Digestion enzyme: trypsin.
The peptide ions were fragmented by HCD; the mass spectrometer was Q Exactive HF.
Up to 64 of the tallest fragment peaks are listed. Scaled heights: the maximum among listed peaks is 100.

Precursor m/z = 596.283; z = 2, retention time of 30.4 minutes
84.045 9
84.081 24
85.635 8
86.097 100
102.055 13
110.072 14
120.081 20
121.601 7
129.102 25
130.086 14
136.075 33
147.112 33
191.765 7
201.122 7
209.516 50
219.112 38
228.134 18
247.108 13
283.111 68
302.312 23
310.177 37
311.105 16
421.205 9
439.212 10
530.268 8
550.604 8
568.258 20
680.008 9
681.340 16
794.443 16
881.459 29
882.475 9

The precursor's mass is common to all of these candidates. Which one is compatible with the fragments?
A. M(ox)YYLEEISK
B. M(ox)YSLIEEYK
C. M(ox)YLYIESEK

B
Counting the matched b and y ions gives 3 for A, 8 for B and 3 for C.

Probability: 0.99
Fragment ions: immonium E-H2O (84.045), immonium K-NH3 (84.081), immonium L/I (86.097), immonium E (102.055), y1-H2O (129.102), y1-NH3 (130.086), immonium Y (136.075), y1 (147.112), SL internal (201.122), b2-CH4SO (247.108), a2 (283.111), y2 (310.177), b2 (311.105), y3-H2O (421.205), y3 (439.212), y4 (568.258), y5 (681.340), y6 (794.443), y7 (881.459)